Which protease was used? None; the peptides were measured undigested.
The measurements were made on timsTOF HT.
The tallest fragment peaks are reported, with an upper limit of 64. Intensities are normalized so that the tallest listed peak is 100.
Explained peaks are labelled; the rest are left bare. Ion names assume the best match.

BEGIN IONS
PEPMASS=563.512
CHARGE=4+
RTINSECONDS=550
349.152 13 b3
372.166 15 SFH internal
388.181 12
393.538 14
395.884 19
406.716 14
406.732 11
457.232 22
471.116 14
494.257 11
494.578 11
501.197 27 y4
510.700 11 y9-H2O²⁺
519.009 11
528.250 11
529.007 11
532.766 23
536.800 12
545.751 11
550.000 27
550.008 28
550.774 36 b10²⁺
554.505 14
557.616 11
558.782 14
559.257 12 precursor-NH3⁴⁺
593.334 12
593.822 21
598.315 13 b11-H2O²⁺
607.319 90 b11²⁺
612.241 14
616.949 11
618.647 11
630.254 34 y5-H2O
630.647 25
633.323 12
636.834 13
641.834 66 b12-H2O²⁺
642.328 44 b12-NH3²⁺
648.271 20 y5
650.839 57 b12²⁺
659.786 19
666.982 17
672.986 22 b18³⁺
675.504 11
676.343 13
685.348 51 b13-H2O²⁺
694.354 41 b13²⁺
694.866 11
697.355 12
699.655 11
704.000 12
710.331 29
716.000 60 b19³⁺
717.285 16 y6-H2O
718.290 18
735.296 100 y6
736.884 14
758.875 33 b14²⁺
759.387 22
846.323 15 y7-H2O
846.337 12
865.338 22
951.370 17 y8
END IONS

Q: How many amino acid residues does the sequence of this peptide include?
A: The peptide has 20 residues.

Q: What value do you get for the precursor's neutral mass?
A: Result 2250.019 Da; calc: (m/z − 1.00728) × 4.

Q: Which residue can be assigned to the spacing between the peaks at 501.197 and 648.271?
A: The observed gap, 147.074, agrees with the residue mass of phenylalanine (F), 147.068.

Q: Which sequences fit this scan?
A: SNFKSKHPSSISSESFHEES (confidence 0.99)

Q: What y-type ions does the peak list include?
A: y4, y5, y6 and y8.

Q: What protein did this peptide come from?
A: Seminal vesicle secretory protein 5 (Svs5, P30933), residues 64 to 83.

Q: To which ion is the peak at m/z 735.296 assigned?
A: m/z 735.296 is labelled y6, which refers to the last 6 residues (SFHEES), charge 1+.